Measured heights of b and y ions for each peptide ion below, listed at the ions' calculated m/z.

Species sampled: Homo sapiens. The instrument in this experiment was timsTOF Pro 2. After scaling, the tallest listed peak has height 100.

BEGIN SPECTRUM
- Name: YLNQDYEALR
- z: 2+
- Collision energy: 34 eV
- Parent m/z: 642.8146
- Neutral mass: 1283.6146
288.203 <100> "y(2)"
766.373 <61> "y(6)"
359.240 <52> "y(3)"
651.346 <32> "y(5)"
1008.474 <27> "y(8)"
894.432 <15> "y(7)"
488.283 <14> "y(4)"
END SPECTRUM

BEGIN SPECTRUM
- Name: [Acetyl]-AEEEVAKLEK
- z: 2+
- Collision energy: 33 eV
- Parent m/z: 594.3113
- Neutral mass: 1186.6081
600.251 <100> "b(5)"
372.140 <76> "b(3)"
501.183 <60> "b(4)"
816.483 <56> "y(7)"
687.440 <52> "y(6)"
243.098 <50> "b(2)"
276.155 <43> "y(2)"
389.239 <37> "y(3)"
517.334 <36> "y(4)"
588.372 <33> "y(5)"
945.525 <30> "y(8)"
671.288 <21> "b(6)"
912.467 <20> "b(8)"
1074.568 <18> "y(9)"
1041.510 <8> "b(9)"
END SPECTRUM

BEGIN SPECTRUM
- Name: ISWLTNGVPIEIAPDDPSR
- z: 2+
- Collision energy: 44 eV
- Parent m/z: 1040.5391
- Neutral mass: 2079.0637
1209.611 <100> "y(11)"
474.231 <81> "y(4)"
686.310 <60> "y(6)"
871.467 <58> "b(8)"
500.287 <55> "b(4)"
1112.558 <55> "y(10)"
1210.647 <52> "b(11)"
757.348 <47> "y(7)"
1308.679 <40> "y(12)"
359.204 <37> "y(3)"
387.203 <36> "b(3)"
1479.744 <23> "y(14)"
601.334 <19> "b(5)"
715.377 <19> "b(6)"
1365.701 <19> "y(13)"
870.432 <10> "y(8)"
999.474 <10> "y(9)"
1323.731 <10> "b(12)"
1394.768 <10> "b(13)"
772.399 <9> "b(7)"
1606.848 <9> "b(15)"
END SPECTRUM

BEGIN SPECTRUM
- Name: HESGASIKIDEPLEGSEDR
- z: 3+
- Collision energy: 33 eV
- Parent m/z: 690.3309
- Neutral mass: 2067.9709
285.119 <100> "b(6)^2+"
794.397 <79> "y(14)^2+"
692.285 <70> "y(6)"
632.812 <63> "b(12)^2+"
403.188 <61> "y(7)^2+"
519.764 <57> "b(10)^2+"
569.231 <57> "b(6)"
563.242 <53> "y(5)"
290.146 <50> "y(2)"
902.421 <47> "y(8)"
506.221 <47> "y(4)"
901.942 <47> "y(17)^2+"
1146.491 <45> "y(10)"
923.495 <43> "b(9)"
405.709 <43> "b(8)^2+"
462.251 <42> "b(9)^2+"
694.339 <42> "y(12)^2+"
1587.786 <42> "y(14)"
584.286 <40> "b(11)^2+"
482.199 <37> "b(5)"
451.714 <36> "y(8)^2+"
1031.464 <33> "y(9)"
805.369 <26> "y(7)"
753.875 <24> "b(14)^2+"
829.915 <24> "y(15)^2+"
890.423 <22> "b(17)^2+"
810.410 <19> "b(8)"
682.315 <18> "b(7)"
689.354 <16> "b(13)^2+"
1387.670 <13> "y(12)"
947.937 <9> "b(18)^2+"
1259.575 <9> "y(11)"
1038.521 <9> "b(10)"
966.463 <8> "y(18)^2+"
1167.564 <8> "b(11)"
END SPECTRUM

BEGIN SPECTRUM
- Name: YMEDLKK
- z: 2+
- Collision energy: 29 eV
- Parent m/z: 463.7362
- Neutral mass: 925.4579
632.361 <100> "y(5)"
388.292 <58> "y(3)"
424.154 <43> "b(3)"
763.402 <40> "y(6)"
503.319 <39> "y(4)"
652.265 <32> "b(5)"
275.208 <31> "y(2)"
295.111 <23> "b(2)"
END SPECTRUM

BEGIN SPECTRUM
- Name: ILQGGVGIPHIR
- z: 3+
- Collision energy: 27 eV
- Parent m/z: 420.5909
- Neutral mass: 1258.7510
522.315 <100> "y(4)"
848.510 <52> "y(8)"
425.262 <50> "y(3)"
261.661 <45> "y(4)^2+"
692.420 <20> "y(6)"
1033.590 <20> "y(10)"
905.532 <20> "y(9)"
635.399 <18> "y(5)"
791.489 <11> "y(7)"
END SPECTRUM

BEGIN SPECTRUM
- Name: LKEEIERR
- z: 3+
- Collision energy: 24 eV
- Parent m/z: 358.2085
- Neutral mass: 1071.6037
480.267 <100> "y(7)^2+"
460.263 <97> "y(3)"
351.698 <91> "y(5)^2+"
500.271 <64> "b(4)"
416.220 <60> "y(6)^2+"
831.432 <40> "y(6)"
331.220 <39> "y(2)"
742.398 <16> "b(6)"
END SPECTRUM

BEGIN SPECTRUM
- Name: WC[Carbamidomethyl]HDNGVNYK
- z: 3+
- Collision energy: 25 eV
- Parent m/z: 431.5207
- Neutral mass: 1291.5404
484.176 <100> "b(3)"
580.309 <82> "y(5)"
310.176 <73> "y(2)"
473.723 <64> "y(8)^2+"
424.219 <63> "y(3)"
553.738 <53> "y(9)^2+"
713.246 <33> "b(5)"
599.203 <12> "b(4)"
694.352 <11> "y(6)"
809.379 <11> "y(7)"
869.336 <11> "b(7)"
946.438 <11> "y(8)"
END SPECTRUM

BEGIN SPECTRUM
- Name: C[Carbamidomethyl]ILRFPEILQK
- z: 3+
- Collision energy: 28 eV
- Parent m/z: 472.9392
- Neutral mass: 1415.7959
572.348 <100> "y(9)^2+"
543.307 <92> "b(4)"
916.471 <91> "b(7)"
515.806 <65> "y(8)^2+"
630.382 <59> "y(5)"
458.739 <36> "b(7)^2+"
275.171 <15> "y(2)"
END SPECTRUM

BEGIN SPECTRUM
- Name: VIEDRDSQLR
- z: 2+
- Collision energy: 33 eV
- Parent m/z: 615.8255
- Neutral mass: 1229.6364
503.294 <100> "y(4)"
213.160 <95> "b(2)"
416.262 <72> "y(3)"
1018.491 <72> "y(8)"
1056.532 <47> "b(9)"
728.357 <45> "b(6)"
815.389 <37> "b(7)"
618.321 <36> "y(5)"
943.448 <25> "b(8)"
613.330 <20> "b(5)"
END SPECTRUM

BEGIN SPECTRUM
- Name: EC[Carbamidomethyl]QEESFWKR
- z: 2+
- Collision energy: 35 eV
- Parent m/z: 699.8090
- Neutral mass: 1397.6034
852.436 <100> "y(6)"
489.293 <74> "y(3)"
290.081 <50> "b(2)"
1109.537 <50> "y(8)"
723.394 <48> "y(5)"
418.139 <41> "b(3)"
1096.404 <28> "b(8)"
981.479 <22> "y(7)"
303.214 <21> "y(2)"
547.182 <21> "b(4)"
636.362 <11> "y(4)"
END SPECTRUM

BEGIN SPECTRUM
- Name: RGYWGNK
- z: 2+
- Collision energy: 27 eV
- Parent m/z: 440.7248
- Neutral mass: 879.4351
620.294 <100> "b(5)"
563.273 <51> "b(4)"
377.193 <50> "b(3)"
261.156 <47> "y(2)"
724.341 <46> "y(6)"
318.177 <26> "y(3)"
734.337 <22> "b(6)"
504.257 <21> "y(4)"
667.320 <19> "y(5)"
END SPECTRUM

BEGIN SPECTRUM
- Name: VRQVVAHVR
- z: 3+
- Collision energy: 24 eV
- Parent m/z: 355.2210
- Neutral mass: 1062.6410
384.235 <100> "b(3)"
482.283 <72> "y(4)"
483.304 <65> "b(4)"
411.246 <53> "y(3)"
274.187 <38> "y(2)"
256.177 <35> "b(2)"
581.352 <33> "y(5)"
582.372 <29> "b(5)"
653.409 <29> "b(6)"
END SPECTRUM

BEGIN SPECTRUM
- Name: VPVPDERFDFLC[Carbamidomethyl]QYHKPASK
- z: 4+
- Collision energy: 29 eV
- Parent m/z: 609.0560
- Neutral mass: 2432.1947
1069.510 <100> "y(17)^2+"
689.850 <80> "y(11)^2+"
402.235 <79> "y(4)"
559.774 <74> "y(9)^2+"
296.197 <24> "b(3)"
508.277 <20> "b(5)"
898.949 <14> "y(14)^2+"
END SPECTRUM